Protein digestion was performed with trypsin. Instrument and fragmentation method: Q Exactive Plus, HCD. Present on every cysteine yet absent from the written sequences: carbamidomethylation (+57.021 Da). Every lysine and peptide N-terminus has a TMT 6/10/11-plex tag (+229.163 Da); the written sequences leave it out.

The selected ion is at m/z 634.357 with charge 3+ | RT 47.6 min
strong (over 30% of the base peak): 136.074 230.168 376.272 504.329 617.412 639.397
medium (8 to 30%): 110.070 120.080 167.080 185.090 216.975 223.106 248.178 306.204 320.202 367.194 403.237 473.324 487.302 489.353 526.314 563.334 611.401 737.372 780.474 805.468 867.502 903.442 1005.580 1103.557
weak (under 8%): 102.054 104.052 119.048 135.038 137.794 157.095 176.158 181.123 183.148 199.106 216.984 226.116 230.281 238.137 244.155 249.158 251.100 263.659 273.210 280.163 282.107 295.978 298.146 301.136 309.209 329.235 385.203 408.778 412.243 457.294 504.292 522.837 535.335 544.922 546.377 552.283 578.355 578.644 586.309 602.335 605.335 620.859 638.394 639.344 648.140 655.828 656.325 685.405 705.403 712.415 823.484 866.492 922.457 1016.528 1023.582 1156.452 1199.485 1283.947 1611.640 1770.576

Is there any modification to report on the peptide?
Yes - phosphorylation on S3.

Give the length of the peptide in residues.
It contains 12 residues.

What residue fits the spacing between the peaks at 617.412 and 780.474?
Observed difference: 163.062. Matching residue: tyrosine (Y). Residue mass: 163.063.

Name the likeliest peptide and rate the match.
VQS(+79.97)LPSLSYLQK, confident, 99%

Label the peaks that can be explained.
376.272 y1 | 504.329 y2 | 617.412 y3 | 309.209 y3^2 | 780.474 y4 | 867.502 y5 | 329.235 b1 | 457.294 b2 | 737.372 b4 | 487.302 y2-NH3 | 244.155 y2-NH3^2 | 526.314 b3-H3PO4 | 639.397 b4-H3PO4 | 823.484 b6-H3PO4 | 903.442 b6-H2O | 1016.528 b7-H2O | 1103.557 b8-H2O | 157.095 int. PS-CO | 167.080 int. PS-H2O | 185.090 int. PS | 223.106 int. SY-CO | 251.100 int. SY | 385.203 int. PSLS | 136.074 imm Y | 230.168 whole tag

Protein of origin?
Centrosome-associated protein ALMS1 isoform X1 (alms1, A0AC58H474), residues 496 to 507.

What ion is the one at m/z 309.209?
The identity of the m/z 309.209 peak is y3^2: the last 3 residues (LQK), charge 2+.

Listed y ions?
y1, y2, y3, y4 and y5.

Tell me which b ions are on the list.
b1, b2 and b4.